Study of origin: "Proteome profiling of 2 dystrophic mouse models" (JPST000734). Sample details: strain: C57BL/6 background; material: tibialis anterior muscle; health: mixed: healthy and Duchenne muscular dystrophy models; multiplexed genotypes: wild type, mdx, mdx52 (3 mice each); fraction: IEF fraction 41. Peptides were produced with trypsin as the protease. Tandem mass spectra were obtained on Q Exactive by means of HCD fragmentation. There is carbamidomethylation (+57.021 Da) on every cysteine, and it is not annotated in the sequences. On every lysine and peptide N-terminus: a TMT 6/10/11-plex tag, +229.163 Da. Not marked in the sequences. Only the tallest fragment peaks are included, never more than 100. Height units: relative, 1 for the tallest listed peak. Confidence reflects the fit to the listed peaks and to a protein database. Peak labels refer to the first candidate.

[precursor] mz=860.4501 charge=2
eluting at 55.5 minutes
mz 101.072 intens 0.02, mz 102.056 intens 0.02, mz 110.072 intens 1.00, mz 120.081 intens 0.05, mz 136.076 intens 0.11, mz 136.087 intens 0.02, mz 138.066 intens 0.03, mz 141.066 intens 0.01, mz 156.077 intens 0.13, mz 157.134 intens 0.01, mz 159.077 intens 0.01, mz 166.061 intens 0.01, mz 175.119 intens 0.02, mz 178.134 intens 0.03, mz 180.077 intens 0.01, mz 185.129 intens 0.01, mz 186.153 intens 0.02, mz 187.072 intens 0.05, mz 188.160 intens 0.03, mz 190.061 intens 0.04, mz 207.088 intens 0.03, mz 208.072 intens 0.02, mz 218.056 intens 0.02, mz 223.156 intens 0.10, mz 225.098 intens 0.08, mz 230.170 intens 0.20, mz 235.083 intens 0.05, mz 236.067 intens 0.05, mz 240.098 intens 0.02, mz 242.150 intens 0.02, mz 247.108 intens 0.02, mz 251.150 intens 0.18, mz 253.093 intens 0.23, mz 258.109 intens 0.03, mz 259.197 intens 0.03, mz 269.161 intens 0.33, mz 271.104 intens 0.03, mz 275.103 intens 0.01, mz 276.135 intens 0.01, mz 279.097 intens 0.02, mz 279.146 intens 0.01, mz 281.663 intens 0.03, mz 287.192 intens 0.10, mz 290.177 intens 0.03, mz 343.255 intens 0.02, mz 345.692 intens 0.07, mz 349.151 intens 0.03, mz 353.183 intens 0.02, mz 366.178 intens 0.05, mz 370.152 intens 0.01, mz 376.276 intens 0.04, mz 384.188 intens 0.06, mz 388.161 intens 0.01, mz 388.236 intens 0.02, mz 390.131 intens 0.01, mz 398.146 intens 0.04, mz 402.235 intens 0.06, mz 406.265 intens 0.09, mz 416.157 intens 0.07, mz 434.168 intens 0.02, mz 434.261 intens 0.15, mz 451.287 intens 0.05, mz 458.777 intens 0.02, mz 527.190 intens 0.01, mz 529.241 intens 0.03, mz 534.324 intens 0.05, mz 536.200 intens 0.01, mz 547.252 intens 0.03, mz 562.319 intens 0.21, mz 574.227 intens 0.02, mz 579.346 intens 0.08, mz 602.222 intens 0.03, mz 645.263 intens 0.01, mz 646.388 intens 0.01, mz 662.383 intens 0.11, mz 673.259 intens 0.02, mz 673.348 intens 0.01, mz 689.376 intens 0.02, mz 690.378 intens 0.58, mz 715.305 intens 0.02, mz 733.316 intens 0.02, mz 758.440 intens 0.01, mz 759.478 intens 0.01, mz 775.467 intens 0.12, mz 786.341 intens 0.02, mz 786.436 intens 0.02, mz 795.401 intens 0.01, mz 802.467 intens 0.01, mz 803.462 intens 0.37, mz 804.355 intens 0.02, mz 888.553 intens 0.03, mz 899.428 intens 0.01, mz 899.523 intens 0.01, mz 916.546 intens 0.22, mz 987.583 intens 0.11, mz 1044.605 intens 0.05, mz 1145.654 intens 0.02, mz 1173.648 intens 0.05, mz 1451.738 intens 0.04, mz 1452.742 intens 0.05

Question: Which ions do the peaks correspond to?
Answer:
m/z 269.16: y2 +HL
m/z 384.19: y3 +D
m/z 547.25: y4 +Y
m/z 733.32: y6 +GE
m/z 804.36: y7 +A
m/z 287.19: b1 +G
m/z 434.26: b2 +F
m/z 562.32: b3 +Q
m/z 690.38: b4 +Q
m/z 803.46: b5 +I
m/z 916.55: b6 +L
m/z 987.58: b7 +A
m/z 1044.61: b8 +G
m/z 1173.65: b9 +E
m/z 1451.74: b11 +YD
m/z 251.15: y2-H2O
m/z 366.18: y3-H2O
m/z 529.24: y4-H2O
m/z 715.31: y6-H2O
m/z 786.34: y7-H2O
m/z 899.43: y8-H2O
m/z 673.35: b4-NH3
m/z 786.44: b5-NH3
m/z 899.52: b6-NH3
m/z 259.20: a1
m/z 406.27: a2
m/z 534.32: a3
m/z 662.38: a4
m/z 775.47: a5
m/z 888.55: a6
m/z 1145.65: a9
m/z 157.13: LA-CO internal
m/z 159.08: GE-CO internal
m/z 185.13: LA internal
m/z 187.07: GE internal
m/z 225.10: DH-CO internal
m/z 240.10: AGE-H2O internal
m/z 242.15: QI internal
m/z 253.09: DH internal
m/z 258.11: AGE internal
m/z 276.14: FQ internal
m/z 279.10: YD internal
m/z 416.16: YDH internal
m/z 101.07: imm. Q
m/z 102.06: imm. E
m/z 110.07: imm. H
m/z 120.08: imm. F
m/z 136.08: imm. Y
m/z 230.17: tag ion
m/z 1452.74: b11 13C

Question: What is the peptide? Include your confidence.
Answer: GFQQILAGEYDHL (very high, 99%)

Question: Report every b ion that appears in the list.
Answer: b1, b2, b3, b4, b5, b6, b7, b8, b9 and b11.

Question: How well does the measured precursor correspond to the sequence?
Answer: We calculate m/z 860.4488, so the error is +1.5 ppm.

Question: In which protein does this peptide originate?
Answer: ATP synthase F(1) complex catalytic subunit beta, mitochondrial (Atp5f1b, P56480), residues 490 to 502.